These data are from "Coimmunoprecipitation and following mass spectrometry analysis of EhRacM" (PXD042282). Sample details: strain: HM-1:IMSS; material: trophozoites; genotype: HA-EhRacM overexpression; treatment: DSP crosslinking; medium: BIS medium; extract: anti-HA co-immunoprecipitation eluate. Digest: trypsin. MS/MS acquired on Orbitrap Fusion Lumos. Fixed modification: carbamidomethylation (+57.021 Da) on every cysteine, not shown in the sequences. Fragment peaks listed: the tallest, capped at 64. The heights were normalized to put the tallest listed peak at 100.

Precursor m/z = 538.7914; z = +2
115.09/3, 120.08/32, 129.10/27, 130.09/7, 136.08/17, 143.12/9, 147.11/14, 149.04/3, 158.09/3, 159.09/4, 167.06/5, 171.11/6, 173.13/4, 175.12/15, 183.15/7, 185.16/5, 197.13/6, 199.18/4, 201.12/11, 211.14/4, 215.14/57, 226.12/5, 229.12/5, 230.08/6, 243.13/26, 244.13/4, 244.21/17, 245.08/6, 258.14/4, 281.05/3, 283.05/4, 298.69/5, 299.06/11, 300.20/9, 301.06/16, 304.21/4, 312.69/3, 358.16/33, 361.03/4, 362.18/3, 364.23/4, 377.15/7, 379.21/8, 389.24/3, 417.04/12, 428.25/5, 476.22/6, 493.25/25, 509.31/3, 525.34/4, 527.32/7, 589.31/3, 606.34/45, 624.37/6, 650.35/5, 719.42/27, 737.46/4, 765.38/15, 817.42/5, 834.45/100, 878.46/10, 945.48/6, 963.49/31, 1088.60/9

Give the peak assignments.
834.45  y7
215.14  a2
606.34  y5
358.16  b3
120.08  imm F
963.49  y8
719.42  y6
243.13  b2
493.25  y4
175.12  y1
201.12  int(DI-CO)
379.21  y3
945.48  y8-H2O
245.08  int(ED)
476.22  y4-NH3
817.42  y7-NH3
229.12  int(DI)
362.18  y3-NH3
589.31  y5-NH3
158.09  y1-NH3

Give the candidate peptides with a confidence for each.
LEDILNGFR
Probability: 0.99
Competing matches: -

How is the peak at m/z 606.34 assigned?
mz=606.34; ion=y5; description=the last 5 residues (LNGFR), charge 1+